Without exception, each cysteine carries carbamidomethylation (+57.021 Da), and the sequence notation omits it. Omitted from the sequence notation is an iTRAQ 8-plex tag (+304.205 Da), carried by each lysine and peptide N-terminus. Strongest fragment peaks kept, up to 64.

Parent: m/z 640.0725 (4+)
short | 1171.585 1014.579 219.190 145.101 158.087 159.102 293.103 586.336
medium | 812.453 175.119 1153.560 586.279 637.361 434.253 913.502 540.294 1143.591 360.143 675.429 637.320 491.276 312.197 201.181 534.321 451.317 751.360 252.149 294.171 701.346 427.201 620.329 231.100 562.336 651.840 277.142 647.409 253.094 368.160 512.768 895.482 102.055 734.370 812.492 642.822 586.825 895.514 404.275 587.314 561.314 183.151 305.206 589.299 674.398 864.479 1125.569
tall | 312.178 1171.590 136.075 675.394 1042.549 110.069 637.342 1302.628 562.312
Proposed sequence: EGAIHTEEMVYELNPLDHR
Match confidence: 99%
Not ruled out: -
Mods: only the fixed ones | Elemental formula: C104[13C]7H173N30[15N]O36S | Monoisotopic mass: 2556.2585 Da | Mass error: +0.9 ppm | Share of listed intensity explained: 66% | Bonds covered: 16 of 18 | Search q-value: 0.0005 | Protein match: C4a anaphylatoxin (A0ABI7YU38) | Precursor neutral mass: 2556.261 Da
Matched peaks: {"312.178": "y2+", "1171.590": "b8+", "136.075": "imm(Y)", "675.394": "b4+", "1042.549": "b7+", "110.069": "imm(H)", "637.342": "y5+", "1302.628": "b9+", "562.312": "b3+", "812.453": "b5+", "175.119": "y1+", "1153.560": "b8-H2O+", "434.253": "b1+", "913.502": "b6+", "540.294": "y4+", "1143.591": "a8+", "491.276": "b2+", "534.321": "a3+", "701.346": "b10++", "427.201": "y3+", "231.100": "TE internal", "253.094": "DH internal", "512.768": "b7-H2O++", "895.482": "b6-H2O+", "102.055": "imm(E)", "734.370": "y6-NH3+", "642.822": "b9-H2O++", "864.479": "y7+"}

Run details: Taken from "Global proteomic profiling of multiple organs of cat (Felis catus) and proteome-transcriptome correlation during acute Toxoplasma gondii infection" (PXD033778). Derived from Felis catus. Conditions of this sample: time: 7 days post-infection. Protease used: trypsin. The spectra were recorded on TripleTOF 5600.